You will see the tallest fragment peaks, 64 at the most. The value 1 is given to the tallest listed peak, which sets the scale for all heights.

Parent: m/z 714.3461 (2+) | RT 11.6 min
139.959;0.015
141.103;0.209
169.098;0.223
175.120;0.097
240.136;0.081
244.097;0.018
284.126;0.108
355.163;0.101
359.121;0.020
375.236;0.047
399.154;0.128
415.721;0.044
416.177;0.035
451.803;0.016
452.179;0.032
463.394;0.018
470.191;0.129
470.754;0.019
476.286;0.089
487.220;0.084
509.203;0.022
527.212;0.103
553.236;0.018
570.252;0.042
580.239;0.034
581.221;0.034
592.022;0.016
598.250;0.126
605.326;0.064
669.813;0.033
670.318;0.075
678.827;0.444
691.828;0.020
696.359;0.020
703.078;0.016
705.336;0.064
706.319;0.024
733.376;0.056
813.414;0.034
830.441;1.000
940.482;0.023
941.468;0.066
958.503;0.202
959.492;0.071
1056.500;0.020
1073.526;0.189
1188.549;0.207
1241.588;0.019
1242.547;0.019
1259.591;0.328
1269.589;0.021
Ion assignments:
y7 830.441
y12++ 678.827
y11 1259.591
b2 169.098
a2 141.103
y10 1188.549
y8 958.503
y9 1073.526
b5 470.191
internal PADD 399.154
b6 598.250
internal PAD 284.126
internal PADDQ 527.212
b4 355.163
y1 175.120
y4 476.286
b3 240.136
y12-NH3++ 670.318
y8-NH3 941.468
p-H2O++ 705.336
y5 605.326
y3 375.236
y7++ 415.721
a6 570.252
b6-NH3 581.221
y7-NH3 813.414
b6-H2O 580.239
b5-H2O 452.179
y8-H2O 940.482
y9-NH3 1056.500
internal DDQ 359.121
y11-H2O 1241.588
y8-H2O++ 470.754
Peptide: APADDQPQETTVR
Probability: 99%
Modified residues: none
Molecular formula: C58H94N18O24
Calculated mass: 1426.6688 Da
Mass error: +6.2 ppm
Explained intensity: 89%
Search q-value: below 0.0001
Protein: Yip1 domain-containing protein (C3Y92_18430, A0A4P6HQN7)
Location: 303-315
Precursor neutral mass: 1426.678 Da
Order not shown by the fragments: P7-Q8, T11-V12

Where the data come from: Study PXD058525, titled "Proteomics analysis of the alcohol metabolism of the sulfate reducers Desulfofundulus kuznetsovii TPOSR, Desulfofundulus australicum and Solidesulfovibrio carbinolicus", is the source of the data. Recorded for this sample: material: cells; genotype: wild type; treatment: electron donor: methanol; dose: 20 mM; medium: sulfate basal medium with cobalt and vitamin B12; time: mid-exponential phase. The digestion used trypsin. The mass spectrometer used was Orbitrap Exploris 480, with HCD as the fragmentation method.